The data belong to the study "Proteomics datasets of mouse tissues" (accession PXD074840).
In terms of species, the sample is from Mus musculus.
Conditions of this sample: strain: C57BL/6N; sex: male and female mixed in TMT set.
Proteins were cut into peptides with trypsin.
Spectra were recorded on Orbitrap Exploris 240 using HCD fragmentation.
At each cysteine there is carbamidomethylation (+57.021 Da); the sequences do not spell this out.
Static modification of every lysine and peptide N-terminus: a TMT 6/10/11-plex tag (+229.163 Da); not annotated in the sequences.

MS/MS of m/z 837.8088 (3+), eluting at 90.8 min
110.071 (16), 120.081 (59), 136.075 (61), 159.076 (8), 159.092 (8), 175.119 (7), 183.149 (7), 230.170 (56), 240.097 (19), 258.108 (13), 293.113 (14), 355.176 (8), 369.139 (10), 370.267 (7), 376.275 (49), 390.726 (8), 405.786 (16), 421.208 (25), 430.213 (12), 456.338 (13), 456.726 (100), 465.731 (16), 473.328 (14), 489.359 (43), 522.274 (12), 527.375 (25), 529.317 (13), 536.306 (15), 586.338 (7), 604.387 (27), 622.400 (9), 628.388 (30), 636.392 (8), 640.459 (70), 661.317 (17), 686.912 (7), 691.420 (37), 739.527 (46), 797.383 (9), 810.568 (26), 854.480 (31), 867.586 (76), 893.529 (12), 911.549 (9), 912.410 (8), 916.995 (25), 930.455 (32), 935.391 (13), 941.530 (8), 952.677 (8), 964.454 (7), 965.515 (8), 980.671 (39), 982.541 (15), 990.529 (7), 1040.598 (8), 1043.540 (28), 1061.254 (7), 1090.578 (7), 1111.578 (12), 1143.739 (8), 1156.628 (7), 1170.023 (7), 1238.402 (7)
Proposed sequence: LLAIVAGLYEQEQYSDLK [firm]
Molecular formula: C110[13C]8H189N23[15N]2O34 | Monoisotopic mass: 2510.4038 Da | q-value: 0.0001 | Protein: Rabankyrin-5 (Ankfy1, Q810B6) | Organism: Mus musculus | Neutral mass: 2510.405 Da | Residues the ladder does not order: L1-L2, E10-Q11
Annotation:
110.071 16 ?
120.081 59 ?
136.075 61 Y immonium
159.076 8 ?
159.092 8 ?
175.119 7 ?
183.149 7 ?
230.170 56 tag ion
240.097 19 internal EQ-H2O
258.108 13 internal EQ
293.113 14 internal YE
355.176 8 ?
369.139 10 ?
370.267 7 ?
376.275 49 y1
390.726 8 ?
405.786 16 ?
421.208 25 ?
430.213 12 ?
456.338 13 b2
456.726 100 ?
465.731 16 ?
473.328 14 ?
489.359 43 y2
522.274 12 ?
527.375 25 b3
529.317 13 ?
536.306 15 ?
586.338 7 ?
604.387 27 y3
622.400 9 ?
628.388 30 ?
636.392 8 ?
640.459 70 b4
661.317 17 ?
686.912 7 ?
691.420 37 y4
739.527 46 b5
797.383 9 ?
810.568 26 b6
854.480 31 y5
867.586 76 b7
893.529 12 ?
911.549 9 ?
912.410 8 ?
916.995 25 ?
930.455 32 ?
935.391 13 ?
941.530 8 ?
952.677 8 a8
964.454 7 ?
965.515 8 y6-NH3
980.671 39 b8
982.541 15 y6
990.529 7 ?
1040.598 8 ?
1043.540 28 ?
1061.254 7 ?
1090.578 7 ?
1111.578 12 y7
1143.739 8 b9
1156.628 7 ?
1170.023 7 ?
1238.402 7 ?